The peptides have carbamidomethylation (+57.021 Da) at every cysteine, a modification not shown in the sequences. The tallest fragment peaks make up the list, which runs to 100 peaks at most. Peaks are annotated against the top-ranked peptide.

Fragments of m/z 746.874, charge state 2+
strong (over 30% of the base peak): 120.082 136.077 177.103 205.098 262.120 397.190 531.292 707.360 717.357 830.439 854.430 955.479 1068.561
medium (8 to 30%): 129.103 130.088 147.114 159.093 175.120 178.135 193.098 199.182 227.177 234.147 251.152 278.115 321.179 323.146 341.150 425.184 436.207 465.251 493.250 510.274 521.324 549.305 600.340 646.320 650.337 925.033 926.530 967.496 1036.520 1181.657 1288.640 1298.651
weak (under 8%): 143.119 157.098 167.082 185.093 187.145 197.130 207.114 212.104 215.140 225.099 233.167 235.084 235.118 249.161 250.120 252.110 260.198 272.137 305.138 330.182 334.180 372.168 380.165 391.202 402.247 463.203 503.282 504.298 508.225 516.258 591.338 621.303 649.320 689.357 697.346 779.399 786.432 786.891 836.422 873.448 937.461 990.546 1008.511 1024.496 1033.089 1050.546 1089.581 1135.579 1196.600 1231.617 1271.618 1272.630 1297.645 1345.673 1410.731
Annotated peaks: {"147.11": "y1", "234.15": "y2", "321.18": "y3", "436.21": "y4", "650.34": "y6", "707.36": "y7", "854.43": "y8", "955.48": "y9", "1068.56": "y10", "1231.62": "y11", "1288.64": "y12", "1345.67": "y13", "205.10": "b2", "262.12": "b3", "425.18": "b4", "129.10": "y1-H2O", "130.09": "y1-NH3", "689.36": "y7-H2O", "836.42": "y8-H2O", "937.46": "y9-H2O", "1050.55": "y10-H2O", "1271.62": "y12-NH3", "621.30": "b6-H2O", "177.10": "a2", "397.19": "a4", "187.15": "int(LT-CO)", "197.13": "int(LT-H2O)", "215.14": "int(LT)", "278.12": "int(GGY)", "334.18": "int(GYL)", "391.20": "int(GGYL)", "120.08": "Imm-F", "136.08": "Imm-Y", "1272.63": "y12-NH3 iso1"}
Best candidate: FGGYLTFGTLDSSK [secure, 99%]
Modified residues: none
Calculated monoisotopic mass: 1491.7246 Da
Share of listed intensity explained: 56%
Backbone bonds with an ion: 12 of 13
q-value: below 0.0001
Observed mass: 1491.733 Da
Residues whose order the peaks leave open: T9-L10

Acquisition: The sample comes from Arabidopsis thaliana. Conditions of this sample: strain: Col-0; genotype: wild type; material: seedlings (cotyledons); treatment: lincomycin; time: 6 days after sowing; extract: soluble protein fraction. Proteolysis: trypsin. The experiment used Q Exactive as its mass spectrometer.